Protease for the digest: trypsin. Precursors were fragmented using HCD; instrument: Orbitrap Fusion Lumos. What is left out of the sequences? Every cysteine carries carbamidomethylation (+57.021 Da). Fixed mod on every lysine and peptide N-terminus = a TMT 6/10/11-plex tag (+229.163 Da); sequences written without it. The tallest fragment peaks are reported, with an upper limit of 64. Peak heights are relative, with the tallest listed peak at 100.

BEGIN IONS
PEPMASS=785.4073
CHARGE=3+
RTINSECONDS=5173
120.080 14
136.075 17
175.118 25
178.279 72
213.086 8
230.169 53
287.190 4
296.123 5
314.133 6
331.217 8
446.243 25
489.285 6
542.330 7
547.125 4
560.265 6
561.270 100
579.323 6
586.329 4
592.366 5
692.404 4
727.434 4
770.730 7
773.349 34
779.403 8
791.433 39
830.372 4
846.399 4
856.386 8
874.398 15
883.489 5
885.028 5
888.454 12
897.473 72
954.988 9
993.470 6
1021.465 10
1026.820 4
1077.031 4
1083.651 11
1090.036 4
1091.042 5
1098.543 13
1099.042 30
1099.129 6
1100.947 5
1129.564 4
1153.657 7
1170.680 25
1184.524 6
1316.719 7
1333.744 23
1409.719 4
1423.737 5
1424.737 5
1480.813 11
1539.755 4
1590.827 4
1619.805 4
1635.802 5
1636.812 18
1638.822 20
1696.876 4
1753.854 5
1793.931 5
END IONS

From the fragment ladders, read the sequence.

The precursor ion at m/z 785.4073 carries charge 3+, so its neutral mass is 2353.200 Da.

y ions, from the C-terminus, starting at water plus a proton (19.018):
y1 175.118: +156.100 = R
y? 579.323: +404.205 = residues left unassigned
y? 1083.651: +504.328 = a gap consistent with F + K(+229.16)
y? 1170.680: +87.029 = S
y? 1333.744: +163.064 = Y
y? 1480.813: +147.069 = F
y? 1696.876: +216.063 = a gap consistent with D + T, or E + S
y? 1793.931: +97.055 = P
Last y ion to whole peptide (MH+): 560.28 = residues left unassigned

In the b series, reading runs from the N-terminus and begins at a proton (1.007):
b1 331.217: +330.210 = T with the terminal +229.16
b2 446.243: +115.026 = D
b3 561.270: +115.027 = D
b5 773.349: +212.079 = a gap consistent with D + P
b6 874.398: +101.049 = T
b7 1021.465: +147.067 = F
b8 1184.524: +163.059 = Y

b 773.349 plus y 1696.876 differs from the neutral mass plus two protons by 115.01 = D

Reading, N- to C-terminus: TDDPDTFYS[504.328 Da][404.205 Da]R (unresolved stretches are given as masses).

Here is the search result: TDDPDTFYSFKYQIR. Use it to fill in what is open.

504.328 Da is FK(tmt), whose residues add up to 504.326.
404.205 Da is YQI, whose residues add up to 404.206.
Calculated mass 2353.200 Da; observed 2353.200 Da.

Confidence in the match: 99%
Peak assignments: 120.080 is immonium F, 136.075 is immonium Y, 175.118 is y1, 213.086 is internal DP, 230.169 is tag ion, 296.123 is internal PDT-18, 314.133 is internal PDT, 331.217 is b1, 446.243 is b2, 542.330 is y6^2, 561.270 is b3, 579.323 is y4, 592.366 is internal SFK, 773.349 is b5, 779.403 is prec-18^3, 791.433 is y10^2, 846.399 is a6, 856.386 is b6-18, 874.398 is b6, 888.454 is b11^2, 897.473 is y12^2, 954.988 is y13^2, 993.470 is a7, 1021.465 is b7, 1083.651 is y6, 1153.657 is y7-17, 1170.680 is y7, 1184.524 is b8, 1316.719 is y8-17, 1333.744 is y8, 1480.813 is y9, 1696.876 is y11, 1793.931 is y12